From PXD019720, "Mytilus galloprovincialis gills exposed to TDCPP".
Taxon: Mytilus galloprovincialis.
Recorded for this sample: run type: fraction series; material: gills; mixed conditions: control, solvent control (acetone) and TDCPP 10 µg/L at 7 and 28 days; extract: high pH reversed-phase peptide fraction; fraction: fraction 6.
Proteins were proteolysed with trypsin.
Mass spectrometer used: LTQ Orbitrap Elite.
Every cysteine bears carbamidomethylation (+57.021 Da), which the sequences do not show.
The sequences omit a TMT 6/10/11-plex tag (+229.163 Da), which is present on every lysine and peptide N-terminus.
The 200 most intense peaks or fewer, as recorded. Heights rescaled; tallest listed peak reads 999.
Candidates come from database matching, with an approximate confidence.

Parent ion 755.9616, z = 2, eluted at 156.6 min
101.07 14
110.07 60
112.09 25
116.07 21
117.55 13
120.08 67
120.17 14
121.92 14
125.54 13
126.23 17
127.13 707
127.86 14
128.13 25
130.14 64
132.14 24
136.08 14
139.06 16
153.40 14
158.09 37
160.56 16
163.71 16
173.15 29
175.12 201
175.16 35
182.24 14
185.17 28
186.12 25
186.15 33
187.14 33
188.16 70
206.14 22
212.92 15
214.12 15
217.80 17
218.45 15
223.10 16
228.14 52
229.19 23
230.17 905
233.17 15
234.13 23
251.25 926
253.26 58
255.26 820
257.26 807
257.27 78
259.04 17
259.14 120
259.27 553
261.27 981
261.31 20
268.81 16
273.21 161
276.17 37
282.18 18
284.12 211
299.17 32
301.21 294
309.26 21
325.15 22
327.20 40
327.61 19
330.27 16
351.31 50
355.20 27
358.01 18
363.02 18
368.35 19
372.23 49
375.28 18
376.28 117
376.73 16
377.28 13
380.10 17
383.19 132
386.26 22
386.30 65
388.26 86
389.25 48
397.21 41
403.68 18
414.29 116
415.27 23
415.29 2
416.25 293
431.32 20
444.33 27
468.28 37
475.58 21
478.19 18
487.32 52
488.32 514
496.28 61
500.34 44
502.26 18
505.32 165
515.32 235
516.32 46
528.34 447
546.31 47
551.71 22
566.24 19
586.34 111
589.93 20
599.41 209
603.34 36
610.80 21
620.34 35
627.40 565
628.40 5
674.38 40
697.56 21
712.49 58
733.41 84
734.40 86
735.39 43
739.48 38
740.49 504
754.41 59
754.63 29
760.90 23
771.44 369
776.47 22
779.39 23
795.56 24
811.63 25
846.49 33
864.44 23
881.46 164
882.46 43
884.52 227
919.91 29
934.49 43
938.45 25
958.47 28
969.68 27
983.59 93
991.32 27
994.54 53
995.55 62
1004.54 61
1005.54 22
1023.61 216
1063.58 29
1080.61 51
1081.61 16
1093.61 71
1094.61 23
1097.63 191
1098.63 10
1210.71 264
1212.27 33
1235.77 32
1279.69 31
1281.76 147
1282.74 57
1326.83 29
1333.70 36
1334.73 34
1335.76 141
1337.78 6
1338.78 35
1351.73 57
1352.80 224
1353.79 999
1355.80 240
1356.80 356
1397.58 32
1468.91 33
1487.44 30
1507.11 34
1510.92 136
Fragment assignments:
- imm(R-NH3), 112.09
- reporter, 127.13
- reporter, 128.13
- reporter, 130.14
- y1-NH3+, 158.09
- y1+, 175.12
- tag ion, 230.17
- y2-NH3+, 259.14
- a1+, 273.21
- y2+, 276.17
- int(LPA), 282.18
- int(PAD), 284.12
- b1+, 301.21
- int(LNV), 327.20
- y3-NH3+, 372.23
- int(PADV), 383.19
- a2+, 386.30
- y3+, 389.25
- int(LPAD), 397.21
- b2+, 414.29
- b2+ 13C, 415.29
- y4+, 488.32
- int(PADVL), 496.28
- a3+, 500.34
- b3+, 528.34
- a4+, 599.41
- y5+, 603.34
- b4+, 627.40
- y6+, 674.38
- a5+, 712.49
- b5+, 740.49
- y7+, 771.44
- y8+, 884.52
- y9+, 983.59
- b8+, 1023.61
- y10-NH3+, 1080.61
- y10-NH3+ 13C, 1081.61
- y10+, 1097.63
- y10+ 13C, 1098.63
- y11+, 1210.71
- b10+, 1235.77
- precursor+, 1510.92
Sequence: ALNVLPADVLTR
Confidence in the match: confident
Mods: only the fixed ones
Formula: C65[13C]4H120N17[15N]O19
Calculated monoisotopic mass: 1509.9082 Da
Explained intensity: 41%
Cleavages seen: 11 of 11
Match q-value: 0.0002
Order not shown by the fragments: none
Likely also present: WVIFNDEK (2+), giving y1+ 376.28, y2+ 505.32, b2+ 515.32, y3+ 620.34, b3+ 628.40, y5+ 881.46, b6+ 1004.54, y7+ 1093.61